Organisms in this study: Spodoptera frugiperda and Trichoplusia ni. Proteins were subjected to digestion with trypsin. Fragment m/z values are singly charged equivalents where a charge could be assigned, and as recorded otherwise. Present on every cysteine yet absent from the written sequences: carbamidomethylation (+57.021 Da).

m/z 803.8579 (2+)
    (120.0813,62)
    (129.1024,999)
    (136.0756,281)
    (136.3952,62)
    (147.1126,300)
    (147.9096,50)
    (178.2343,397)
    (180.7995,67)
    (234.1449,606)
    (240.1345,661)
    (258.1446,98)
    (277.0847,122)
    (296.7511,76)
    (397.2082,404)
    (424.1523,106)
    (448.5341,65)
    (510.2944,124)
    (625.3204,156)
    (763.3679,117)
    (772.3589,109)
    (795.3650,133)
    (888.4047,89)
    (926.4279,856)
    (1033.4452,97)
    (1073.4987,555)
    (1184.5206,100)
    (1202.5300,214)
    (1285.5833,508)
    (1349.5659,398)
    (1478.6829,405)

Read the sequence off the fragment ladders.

Precursor: m/z 803.8579; charge: 2+; neutral mass: 1605.701 Da.

From the C-terminus, the y series, with water plus one proton (19.018) as its origin:
y1 147.1126: +128.0948 = K
y2 234.1449: +87.0323 = S
y3 397.2082: +163.0633 = Y
y4 510.2944: +113.0862 = L/I
y5 625.3204: +115.0260 = D
y7 926.4279: +301.1075 = a gap that fits D + W (order open)
y8 1073.4987: +147.0708 = F
y9 1202.5300: +129.0313 = E
y10 1349.5659: +147.0359 = M(+15.99)
Between the last y ion and the whole peptide (MH+): 257.14 = a gap that fits E + K, or R + T (order open)

Combined: {257.14}M[Oxidation]EF{301.1075}DLYSK. These steps give only the mass of each gap. I and L are not distinguished.

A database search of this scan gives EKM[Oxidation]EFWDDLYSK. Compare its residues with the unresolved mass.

The gap of 257.14 is EK, calculated 257.138.
The gap of 301.1075 is WD, calculated 301.106.
The whole peptide comes to 1605.702 Da, against 1605.701 measured.

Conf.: firm, 99%
Assignments:
* 120.0813 = immonium F
* 129.1024 = y1-H2O
* 136.0756 = immonium Y
* 147.1126 = y1
* 234.1449 = y2
* 240.1345 = b2-H2O
* 258.1446 = b2
* 277.0847 = internal M[Oxidation]E
* 397.2082 = y3
* 424.1523 = internal M[Oxidation]EF
* 510.2944 = y4
* 625.3204 = y5
* 926.4279 = y7
* 1073.4987 = y8
* 1184.5206 = y9-H2O
* 1202.5300 = y9
* 1349.5659 = y10